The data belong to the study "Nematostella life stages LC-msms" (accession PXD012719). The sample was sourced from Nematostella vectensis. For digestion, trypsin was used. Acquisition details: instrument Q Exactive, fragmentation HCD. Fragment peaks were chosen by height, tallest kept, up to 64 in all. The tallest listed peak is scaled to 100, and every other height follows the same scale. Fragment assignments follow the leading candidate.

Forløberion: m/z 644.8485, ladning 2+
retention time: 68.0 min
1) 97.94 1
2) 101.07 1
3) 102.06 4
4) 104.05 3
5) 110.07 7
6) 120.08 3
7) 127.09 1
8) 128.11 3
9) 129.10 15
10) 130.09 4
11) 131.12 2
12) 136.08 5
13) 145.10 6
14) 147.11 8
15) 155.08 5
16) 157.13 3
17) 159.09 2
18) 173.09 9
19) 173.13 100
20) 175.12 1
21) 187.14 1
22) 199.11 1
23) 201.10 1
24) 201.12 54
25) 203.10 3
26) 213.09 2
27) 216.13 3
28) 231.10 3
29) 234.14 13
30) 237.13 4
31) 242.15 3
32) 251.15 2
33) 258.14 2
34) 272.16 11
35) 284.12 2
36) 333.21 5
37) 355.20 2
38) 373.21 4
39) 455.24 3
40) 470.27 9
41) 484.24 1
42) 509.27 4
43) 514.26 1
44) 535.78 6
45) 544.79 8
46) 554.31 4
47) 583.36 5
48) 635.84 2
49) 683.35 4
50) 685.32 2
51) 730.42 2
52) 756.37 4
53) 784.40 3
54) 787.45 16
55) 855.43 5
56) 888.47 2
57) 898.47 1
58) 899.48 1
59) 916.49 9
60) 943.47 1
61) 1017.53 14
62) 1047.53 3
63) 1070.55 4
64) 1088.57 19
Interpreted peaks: imm. E (102.06), imm. H (110.07), imm. F (120.08), y1-H2O (129.10), y1-NH3 (130.09), int(AT-CO) (145.10), y1 (147.11), int(AT-H2O) (155.08), int(AT) (173.09), a2 (173.13), b2 (201.12), int(TE-CO) (203.10), int(TE-H2O) (213.09), y2-H2O (216.13), int(TE) (231.10), y2 (234.14), int(HV) (237.13), int(LH) (251.15), b3 (272.16), y3 (333.21), b4-H2O (355.20), b4 (373.21), int(GFLH) (455.24), y4 (470.27), b5-H2O (484.24), y9²⁺ (509.27), y10-H2O²⁺ (535.78), y10²⁺ (544.79), y5 (583.36), precursor-H2O²⁺ (635.84), y6 (730.42), y7 (787.45), y8 (916.49), y9 (1017.53), y10 (1088.57)
Peptide matches:
  SIATEGFLHVSK, 0.99
PTMs: none | Molecular formula: C58H93N15O18 | Calculated monoisotopic mass: 1287.6823 Da | Precursor mass error: +0.1 ppm | Source protein: Heat shock protein 60 (NEMVEDRAFT_v1g178049, A7RHS7) | Location: 132-143 | Organism: Nematostella vectensis | Order not shown by the fragments: S1-I2